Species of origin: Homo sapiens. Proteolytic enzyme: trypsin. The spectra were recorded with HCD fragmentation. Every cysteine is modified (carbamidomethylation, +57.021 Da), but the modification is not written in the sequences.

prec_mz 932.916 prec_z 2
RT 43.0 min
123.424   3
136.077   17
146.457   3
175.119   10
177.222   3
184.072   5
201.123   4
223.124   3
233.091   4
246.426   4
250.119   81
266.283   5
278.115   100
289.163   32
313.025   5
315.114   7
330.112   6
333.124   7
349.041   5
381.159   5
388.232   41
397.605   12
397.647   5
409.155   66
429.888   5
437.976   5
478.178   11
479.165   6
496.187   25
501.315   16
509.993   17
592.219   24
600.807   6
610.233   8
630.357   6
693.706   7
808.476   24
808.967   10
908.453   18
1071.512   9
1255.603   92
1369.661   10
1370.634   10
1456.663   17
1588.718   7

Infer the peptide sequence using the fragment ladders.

Precursor m/z 932.916 at 2+ works out to 1863.817 Da neutral mass.

Beginning at water plus a proton (19.018), read the y ions from the C-terminus:
y1 175.119: +156.101 = R
y2 289.163: +114.044 = N
y3 388.232: +99.069 = V
y4 501.315: +113.083 = L/I
y5 630.357: +129.042 = E
y7 908.453: +278.096 = tentatively D + Y, or F + M, order unknown
y8 1071.512: +163.059 = Y
y10 1255.603: +184.091 = tentatively P + S, order unknown
y11 1369.661: +114.058 = N
The last y ion falls 495.16 short of MH+, which corresponds to an open gap

b-ion ladder, read starting at the N-terminus, from a single proton (1.007):
b2 278.115: +277.108 = tentatively N + Y, order unknown
b3 409.155: +131.040 = M
b4 496.187: +87.032 = S
b5 610.233: +114.046 = N

That gives <277.108>MSN<184.091>Y<278.096>ELVNR; these steps do not settle the rest. Each L may be isoleucine.

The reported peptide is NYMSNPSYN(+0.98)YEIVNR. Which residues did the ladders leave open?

NY accounts for the 277.108 gap (calc. 277.106).
PS accounts for the 184.091 gap (calc. 184.085).
N(+0.98)Y accounts for the 278.096 gap (calc. 278.090).
Its calculated mass is 1863.810 Da, and the precursor gives 1863.817.

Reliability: 99%
Annotation:
| m/z | ion |
|---|---|
| 175.119 | y1 +R |
| 289.163 | y2 +N |
| 388.232 | y3 +V |
| 501.315 | y4 +I |
| 630.357 | y5 +E |
| 908.453 | y7 +N(+0.98)Y |
| 1071.512 | y8 +Y |
| 1255.603 | y10 +PS |
| 1369.661 | y11 +N |
| 1456.663 | y12 +S |
| 278.115 | b2 +NY |
| 409.155 | b3 +M |
| 496.187 | b4 +S |
| 610.233 | b5 +N |
| 478.178 | b4-H2O |
| 479.165 | b4-NH3 |
| 592.219 | b5-H2O |
| 250.119 | a2 |
| 381.159 | a3 |
| 315.114 | internal MSN-H2O |
| 333.124 | internal MSN |
| 136.077 | imm(Y) |